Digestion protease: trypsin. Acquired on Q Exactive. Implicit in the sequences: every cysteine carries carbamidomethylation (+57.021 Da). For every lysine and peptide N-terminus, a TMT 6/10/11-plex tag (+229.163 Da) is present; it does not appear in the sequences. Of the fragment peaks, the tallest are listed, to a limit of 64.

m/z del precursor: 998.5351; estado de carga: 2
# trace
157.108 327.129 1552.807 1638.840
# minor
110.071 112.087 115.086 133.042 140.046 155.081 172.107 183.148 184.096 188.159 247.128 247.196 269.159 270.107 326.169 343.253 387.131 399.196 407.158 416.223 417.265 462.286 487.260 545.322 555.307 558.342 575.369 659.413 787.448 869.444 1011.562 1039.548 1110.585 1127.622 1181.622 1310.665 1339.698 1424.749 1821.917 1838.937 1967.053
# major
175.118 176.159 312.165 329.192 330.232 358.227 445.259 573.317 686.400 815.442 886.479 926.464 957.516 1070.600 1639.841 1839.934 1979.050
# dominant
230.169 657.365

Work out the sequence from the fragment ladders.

From precursor m/z 998.5351 and charge 2+, the neutral mass comes to 1995.056 Da.

Beginning at water plus a proton (19.018), read the y ions from the C-terminus:
y1 175.118: +156.100 = R
y3 329.192: +154.074 = maybe G + P; order not shown
y4 416.223: +87.031 = S
y5 487.260: +71.037 = A
y7 657.365: +170.105 = maybe A + V, or G + L/I; order not shown
y9 869.444: +212.079 = maybe D + P; order not shown
y10 926.464: +57.020 = G
y11 1039.548: +113.084 = L/I
y12 1110.585: +71.037 = A
y13 1181.622: +71.037 = A
y14 1310.665: +129.043 = E
y? 1638.840: +328.175 = an unread stretch
Gap between the last y ion and the whole peptide (MH+): 357.22 = Q with the terminal +229.16

Start at 1.007 (a proton) and follow the b series from the N-terminus:
b1 358.227: +357.220 = Q with the terminal +229.16
b2 445.259: +87.032 = S
b3 573.317: +128.058 = Q
b4 686.400: +113.083 = L/I
b5 815.442: +129.042 = E
b6 886.479: +71.037 = A
b7 957.516: +71.037 = A
b8 1070.600: +113.084 = L/I
b9 1127.622: +57.022 = G
b11 1339.698: +212.076 = maybe D + P; order not shown

Together the steps give QSQLEAALG<gap 212.076><gap 170.105>AS<gap 154.074>R, with each open stretch written as its mass. L is written for L/I.

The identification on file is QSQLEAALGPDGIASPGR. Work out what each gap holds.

212.076: PD, 212.080 by calculation
170.105: GI, 170.106 by calculation
154.074: PG, 154.074 by calculation
Peptide mass: 1995.059 Da (calculated).

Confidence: 99%
Interpreted peaks: 112.09 immonium R-NH3; 155.08 GP internal; 157.11 y1-H2O; 175.12 y1; 230.17 cleaved tag; 270.11 GPD internal; 312.17 y3-NH3; 327.13 GPDG internal; 329.19 y3; 330.23 a1; 358.23 b1; 399.20 y4-NH3; 416.22 y4; 417.27 a2; 445.26 b2; 487.26 y5; 545.32 a3; 555.31 b3-H2O; 573.32 b3; 657.37 y7; 686.40 b4; 787.45 a5; 815.44 b5; 869.44 y9; 886.48 b6; 926.46 y10; 957.52 b7; 1039.55 y11; 1070.60 b8; 1110.59 y12; 1127.62 b9; 1181.62 y13; 1310.67 y14; 1339.70 b11; 1638.84 y17